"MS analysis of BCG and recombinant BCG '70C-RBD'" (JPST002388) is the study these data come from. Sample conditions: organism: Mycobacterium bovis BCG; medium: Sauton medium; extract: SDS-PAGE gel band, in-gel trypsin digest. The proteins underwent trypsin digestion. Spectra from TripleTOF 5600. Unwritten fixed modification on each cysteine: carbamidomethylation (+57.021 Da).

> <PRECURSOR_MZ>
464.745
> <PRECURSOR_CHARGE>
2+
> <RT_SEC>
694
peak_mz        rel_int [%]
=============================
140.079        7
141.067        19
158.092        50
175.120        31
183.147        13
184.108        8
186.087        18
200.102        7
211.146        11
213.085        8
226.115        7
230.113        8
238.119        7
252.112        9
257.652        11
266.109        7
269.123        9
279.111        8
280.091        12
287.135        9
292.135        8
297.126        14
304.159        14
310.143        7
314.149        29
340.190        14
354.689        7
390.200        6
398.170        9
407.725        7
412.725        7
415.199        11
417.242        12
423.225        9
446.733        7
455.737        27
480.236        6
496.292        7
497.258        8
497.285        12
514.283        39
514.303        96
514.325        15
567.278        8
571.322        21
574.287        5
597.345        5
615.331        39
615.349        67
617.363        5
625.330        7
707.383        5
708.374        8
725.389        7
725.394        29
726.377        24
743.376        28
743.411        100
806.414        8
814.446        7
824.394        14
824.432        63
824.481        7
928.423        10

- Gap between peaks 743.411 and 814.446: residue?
  A difference of 71.035 is observed; it matches alanine (A), residue mass 71.037.

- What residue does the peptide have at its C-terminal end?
  R = arginine.

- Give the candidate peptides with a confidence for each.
  NAQTPIER (prob. 99%)

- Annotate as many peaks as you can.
  158.092: a2, 175.120: y1, 183.147: internal-PI-CO, 186.087: b2, 200.102: internal-AQ, 211.146: internal-PI, 230.113: internal-QT, 257.652: y4++, 287.135: y2-NH3, 297.126: b3-NH3, 304.159: y2, 314.149: b3, 340.190: internal-PIE, 398.170: b4-NH3, 407.725: y7++, 415.199: b4, 417.242: y3, 455.737: precursor-H2O++, 496.292: y4-H2O, 497.285: y4-NH3, 514.303: y4, 597.345: y5-H2O, 615.349: y5, 625.330: b6, 725.394: y6-H2O, 726.377: y6-NH3, 743.411: y6, 814.446: y7

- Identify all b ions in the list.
  b2, b3, b4 and b6.

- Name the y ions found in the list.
  y1, y2, y3, y4, y5, y6 and y7.